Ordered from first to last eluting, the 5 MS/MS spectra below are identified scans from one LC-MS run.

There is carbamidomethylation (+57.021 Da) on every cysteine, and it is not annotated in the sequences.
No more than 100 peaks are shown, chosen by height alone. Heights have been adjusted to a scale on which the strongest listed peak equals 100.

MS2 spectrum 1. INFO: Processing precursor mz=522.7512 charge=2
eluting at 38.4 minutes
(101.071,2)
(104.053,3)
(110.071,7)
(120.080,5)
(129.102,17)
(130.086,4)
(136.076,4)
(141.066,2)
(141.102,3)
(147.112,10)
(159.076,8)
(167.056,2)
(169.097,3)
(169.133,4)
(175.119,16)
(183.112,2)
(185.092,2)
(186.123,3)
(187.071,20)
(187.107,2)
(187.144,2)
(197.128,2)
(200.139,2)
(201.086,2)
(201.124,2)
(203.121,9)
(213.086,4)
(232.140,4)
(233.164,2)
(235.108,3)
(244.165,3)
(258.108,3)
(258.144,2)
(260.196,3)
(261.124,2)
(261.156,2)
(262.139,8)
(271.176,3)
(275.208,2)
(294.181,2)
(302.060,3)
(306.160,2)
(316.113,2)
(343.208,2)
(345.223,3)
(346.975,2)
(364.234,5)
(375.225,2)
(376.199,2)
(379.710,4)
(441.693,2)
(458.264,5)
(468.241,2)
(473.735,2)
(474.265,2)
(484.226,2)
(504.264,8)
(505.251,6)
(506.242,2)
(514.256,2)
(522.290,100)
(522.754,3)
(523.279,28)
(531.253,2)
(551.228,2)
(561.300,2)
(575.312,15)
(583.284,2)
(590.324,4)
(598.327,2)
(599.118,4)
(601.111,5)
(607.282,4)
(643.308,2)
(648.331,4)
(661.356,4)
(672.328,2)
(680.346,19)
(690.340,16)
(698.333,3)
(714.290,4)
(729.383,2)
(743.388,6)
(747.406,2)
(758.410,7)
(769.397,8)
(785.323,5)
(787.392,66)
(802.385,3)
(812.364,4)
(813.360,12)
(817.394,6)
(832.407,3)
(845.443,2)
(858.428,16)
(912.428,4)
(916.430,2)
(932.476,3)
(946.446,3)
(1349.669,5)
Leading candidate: GEAPDTEIGR
Conf.: 0.99
Theoretical neutral mass: 1043.4884 Da
Mass error: -0.5 ppm
Bond coverage: 8 of 9
Observed mass: 1043.488 Da
Labelled peaks:
m/z 159.076: a2
m/z 175.119: y1
m/z 187.071: b2
m/z 232.140: y2
m/z 258.108: b3
m/z 345.223: y3
m/z 474.265: y4
m/z 575.312: y5
m/z 672.328: y6-H2O
m/z 690.340: y6
m/z 787.392: y7
m/z 813.360: b8
m/z 858.428: y8

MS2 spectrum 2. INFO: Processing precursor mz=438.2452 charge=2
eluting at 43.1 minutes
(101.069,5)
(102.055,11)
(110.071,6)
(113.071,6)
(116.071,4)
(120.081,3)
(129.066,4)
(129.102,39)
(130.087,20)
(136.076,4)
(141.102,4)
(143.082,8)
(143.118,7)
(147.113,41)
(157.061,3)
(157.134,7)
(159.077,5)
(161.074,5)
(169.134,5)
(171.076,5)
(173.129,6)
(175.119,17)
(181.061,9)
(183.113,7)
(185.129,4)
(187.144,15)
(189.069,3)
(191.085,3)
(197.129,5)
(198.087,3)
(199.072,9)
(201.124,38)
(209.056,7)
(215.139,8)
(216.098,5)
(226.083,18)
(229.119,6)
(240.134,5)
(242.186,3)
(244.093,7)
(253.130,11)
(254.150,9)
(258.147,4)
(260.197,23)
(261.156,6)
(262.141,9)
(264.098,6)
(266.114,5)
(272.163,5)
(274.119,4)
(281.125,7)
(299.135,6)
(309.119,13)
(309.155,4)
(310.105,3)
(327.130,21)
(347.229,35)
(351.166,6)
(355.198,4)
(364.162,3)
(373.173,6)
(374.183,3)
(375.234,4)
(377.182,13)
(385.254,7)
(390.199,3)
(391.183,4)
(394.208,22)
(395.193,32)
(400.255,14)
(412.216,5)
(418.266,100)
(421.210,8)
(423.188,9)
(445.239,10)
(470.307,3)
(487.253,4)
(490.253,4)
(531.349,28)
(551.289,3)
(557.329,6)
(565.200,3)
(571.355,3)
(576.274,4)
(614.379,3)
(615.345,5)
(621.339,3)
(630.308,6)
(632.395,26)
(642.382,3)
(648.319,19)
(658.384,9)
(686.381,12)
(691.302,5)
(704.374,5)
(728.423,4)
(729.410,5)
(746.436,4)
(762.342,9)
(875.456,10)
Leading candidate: ENTIASLK
Conf.: 0.99
Theoretical neutral mass: 874.4760 Da
Mass error: -0.2 ppm
Bond coverage: 7 of 7
Observed mass: 874.476 Da
Labelled peaks:
m/z 102.055: a1
m/z 129.102: y1-H2O
m/z 130.087: y1-NH3
m/z 147.113: y1
m/z 157.134: int IA-CO
m/z 159.077: int AS
m/z 185.129: int IA
m/z 187.144: int TI-CO
m/z 197.129: int TI-H2O
m/z 201.124: y4-NH3++
m/z 215.139: int TI
m/z 216.098: a2
m/z 226.083: b2-H2O
m/z 242.186: y2-H2O
m/z 244.093: b2
m/z 260.197: y2
m/z 327.130: b3-H2O
m/z 347.229: y3
m/z 400.255: y4-H2O
m/z 418.266: y4
m/z 531.349: y5
m/z 632.395: y6
m/z 728.423: y7-H2O
m/z 729.410: y7-NH3
m/z 746.436: y7

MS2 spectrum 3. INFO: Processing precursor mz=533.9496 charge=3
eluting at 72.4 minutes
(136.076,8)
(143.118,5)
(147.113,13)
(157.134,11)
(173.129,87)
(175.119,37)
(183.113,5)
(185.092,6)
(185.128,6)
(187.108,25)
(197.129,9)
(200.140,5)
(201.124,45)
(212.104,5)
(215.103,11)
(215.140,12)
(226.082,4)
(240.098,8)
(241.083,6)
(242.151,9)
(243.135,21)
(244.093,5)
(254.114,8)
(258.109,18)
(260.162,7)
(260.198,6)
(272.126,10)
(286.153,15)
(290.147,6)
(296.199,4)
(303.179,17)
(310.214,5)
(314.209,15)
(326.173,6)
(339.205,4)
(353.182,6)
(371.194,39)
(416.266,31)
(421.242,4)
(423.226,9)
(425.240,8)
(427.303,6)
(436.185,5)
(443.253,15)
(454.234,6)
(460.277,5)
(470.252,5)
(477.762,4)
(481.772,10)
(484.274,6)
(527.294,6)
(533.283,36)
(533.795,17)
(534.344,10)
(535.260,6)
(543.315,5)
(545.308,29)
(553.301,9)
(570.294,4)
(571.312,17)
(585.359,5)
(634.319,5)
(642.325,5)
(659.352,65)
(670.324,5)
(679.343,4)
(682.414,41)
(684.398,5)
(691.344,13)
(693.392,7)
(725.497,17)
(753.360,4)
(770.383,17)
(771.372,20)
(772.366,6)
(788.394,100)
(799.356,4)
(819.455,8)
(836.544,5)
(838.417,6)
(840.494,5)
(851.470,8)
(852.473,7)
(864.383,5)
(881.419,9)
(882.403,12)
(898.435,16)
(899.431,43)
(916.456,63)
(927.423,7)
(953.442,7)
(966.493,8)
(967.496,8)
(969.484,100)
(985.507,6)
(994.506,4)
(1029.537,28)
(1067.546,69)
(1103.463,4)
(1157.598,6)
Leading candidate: TVLEQIQENELQR
Conf.: 0.99
Theoretical neutral mass: 1598.8264 Da
Mass error: +0.4 ppm
Bond coverage: 11 of 12
Observed mass: 1598.827 Da
Labelled peaks:
m/z 173.129: a2
m/z 175.119: y1
m/z 183.113: b2-H2O
m/z 201.124: b2
m/z 215.140: int LE-CO
m/z 226.082: int EN-H2O
m/z 240.098: int EQ-H2O
m/z 242.151: int QI
m/z 243.135: int LE
m/z 244.093: int EN
m/z 258.109: int EQ
m/z 286.153: y2-NH3
m/z 296.199: b3-H2O
m/z 303.179: y2
m/z 314.209: b3
m/z 353.182: int LEQ-H2O
m/z 371.194: int LEQ
m/z 416.266: y3
m/z 425.240: b4-H2O
m/z 443.253: b4
m/z 527.294: y4-H2O
m/z 543.315: a5
m/z 545.308: y4
m/z 553.301: b5-H2O
m/z 570.294: y9-H2O++
m/z 571.312: b5
m/z 642.325: y5-NH3
m/z 659.352: y5
m/z 684.398: b6
m/z 770.383: y6-H2O
m/z 771.372: y6-NH3
m/z 788.394: y6
m/z 898.435: y7-H2O
m/z 899.431: y7-NH3
m/z 916.456: y7
m/z 1029.537: y8
m/z 1157.598: y9

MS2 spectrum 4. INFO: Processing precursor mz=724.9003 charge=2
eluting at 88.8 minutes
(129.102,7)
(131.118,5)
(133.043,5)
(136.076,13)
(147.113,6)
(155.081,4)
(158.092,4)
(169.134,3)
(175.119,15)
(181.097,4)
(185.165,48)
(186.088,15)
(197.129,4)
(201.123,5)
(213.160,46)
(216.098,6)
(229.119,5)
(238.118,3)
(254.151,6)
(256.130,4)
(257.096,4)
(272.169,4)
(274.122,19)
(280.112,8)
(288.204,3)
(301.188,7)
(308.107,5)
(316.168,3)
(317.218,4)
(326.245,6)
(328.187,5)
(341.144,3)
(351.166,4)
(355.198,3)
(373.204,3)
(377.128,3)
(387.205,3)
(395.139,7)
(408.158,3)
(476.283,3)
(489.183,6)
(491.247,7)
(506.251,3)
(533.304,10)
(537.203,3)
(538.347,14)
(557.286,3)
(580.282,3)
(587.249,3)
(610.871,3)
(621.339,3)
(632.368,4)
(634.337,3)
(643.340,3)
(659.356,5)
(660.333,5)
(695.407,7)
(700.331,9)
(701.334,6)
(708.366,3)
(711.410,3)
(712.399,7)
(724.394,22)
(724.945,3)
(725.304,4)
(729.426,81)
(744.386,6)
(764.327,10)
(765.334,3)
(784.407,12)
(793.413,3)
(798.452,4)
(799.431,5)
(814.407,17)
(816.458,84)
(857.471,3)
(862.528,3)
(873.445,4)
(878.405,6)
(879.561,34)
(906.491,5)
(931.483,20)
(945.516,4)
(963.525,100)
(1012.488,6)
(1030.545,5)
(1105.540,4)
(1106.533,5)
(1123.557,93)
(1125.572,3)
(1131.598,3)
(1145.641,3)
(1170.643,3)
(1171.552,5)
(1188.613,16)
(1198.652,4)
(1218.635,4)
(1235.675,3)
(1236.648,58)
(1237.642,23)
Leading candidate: VILCFSPVGSTLR
Conf.: 0.99
Theoretical neutral mass: 1447.7857 Da
Mass error: +0.2 ppm
Bond coverage: 10 of 12
Observed mass: 1447.786 Da
Labelled peaks:
m/z 133.043: imm C(cam)
m/z 158.092: y1-NH3
m/z 169.134: int PV-CO
m/z 175.119: y1
m/z 185.165: a2
m/z 197.129: int PV
m/z 213.160: b2
m/z 254.151: int PVG
m/z 274.122: int LC
m/z 280.112: int CF-CO
m/z 288.204: y2
m/z 308.107: int CF
m/z 326.245: b3
m/z 377.128: int CFS-H2O
m/z 387.205: int ILC
m/z 395.139: int CFS
m/z 476.283: y4
m/z 533.304: y5
m/z 632.368: y6
m/z 711.410: y7-H2O
m/z 712.399: y7-NH3
m/z 729.426: y7
m/z 798.452: y8-H2O
m/z 816.458: y8
m/z 945.516: y9-H2O
m/z 963.525: y9
m/z 1105.540: y10-H2O
m/z 1106.533: y10-NH3
m/z 1123.557: y10
m/z 1218.635: y11-H2O
m/z 1236.648: y11
m/z 1237.642: y11 M+1

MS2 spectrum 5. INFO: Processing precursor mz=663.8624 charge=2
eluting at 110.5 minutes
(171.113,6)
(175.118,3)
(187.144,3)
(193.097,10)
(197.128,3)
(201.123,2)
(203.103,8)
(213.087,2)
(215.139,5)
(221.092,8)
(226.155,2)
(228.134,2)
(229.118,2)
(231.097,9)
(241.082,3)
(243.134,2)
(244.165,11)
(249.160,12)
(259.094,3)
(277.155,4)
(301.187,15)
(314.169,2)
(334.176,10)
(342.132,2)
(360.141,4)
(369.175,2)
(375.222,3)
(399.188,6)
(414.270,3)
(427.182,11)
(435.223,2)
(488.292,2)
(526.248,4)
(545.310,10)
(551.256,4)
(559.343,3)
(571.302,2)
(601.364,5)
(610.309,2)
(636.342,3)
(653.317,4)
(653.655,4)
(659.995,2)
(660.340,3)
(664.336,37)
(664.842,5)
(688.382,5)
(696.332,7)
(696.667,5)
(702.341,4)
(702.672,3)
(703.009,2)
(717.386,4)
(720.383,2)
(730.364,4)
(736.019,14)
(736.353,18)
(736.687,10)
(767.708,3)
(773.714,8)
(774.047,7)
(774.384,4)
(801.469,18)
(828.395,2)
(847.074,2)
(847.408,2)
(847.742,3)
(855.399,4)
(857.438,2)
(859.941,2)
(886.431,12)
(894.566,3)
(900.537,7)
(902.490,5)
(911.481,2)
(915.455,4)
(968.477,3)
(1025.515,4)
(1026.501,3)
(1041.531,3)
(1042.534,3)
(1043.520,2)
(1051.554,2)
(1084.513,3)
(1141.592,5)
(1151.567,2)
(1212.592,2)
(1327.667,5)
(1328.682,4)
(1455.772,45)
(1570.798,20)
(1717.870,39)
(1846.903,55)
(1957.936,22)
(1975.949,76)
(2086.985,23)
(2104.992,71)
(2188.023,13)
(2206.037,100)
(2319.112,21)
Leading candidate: [Gln->pyro-Glu]-QSDLVLEAIVEK
Conf.: 0.90
Theoretical neutral mass: 1325.7078 Da
Mass error: +1.8 ppm
Bond coverage: 6 of 11
Observed mass: 1325.710 Da
Labelled peaks:
m/z 375.222: y3
m/z 399.188: a4
m/z 427.182: b4
m/z 526.248: b5
m/z 559.343: y5
m/z 688.382: y6
m/z 801.469: y7
m/z 900.537: y8
m/z 1051.554: b10
Further peaks fit a co-eluting peptide: LGYLTEEEFDKWVRPEDMLGPK (4+, m/z 663.83): b2 171.113, y2 244.165, y3 301.187, b3 334.176, y4 414.270, y5 545.310, y6 660.340, y8 886.431, y9 1042.534, y10 1141.592, y12 1455.772, y13 1570.798, y14 1717.870, y15 1846.903, y16 1975.949, y17 2104.992, y18 2206.037, y19 2319.112

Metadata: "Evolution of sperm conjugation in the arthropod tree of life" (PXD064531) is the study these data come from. Recorded for this sample: organism: Cuerna striata; material: spermatostyles (pooled from several males); extract: SDS-PAGE gel slice, in-gel tryptic digest; fraction: gel slice 2. Proteins were subjected to digestion with trypsin. MS used: Orbitrap Fusion Lumos.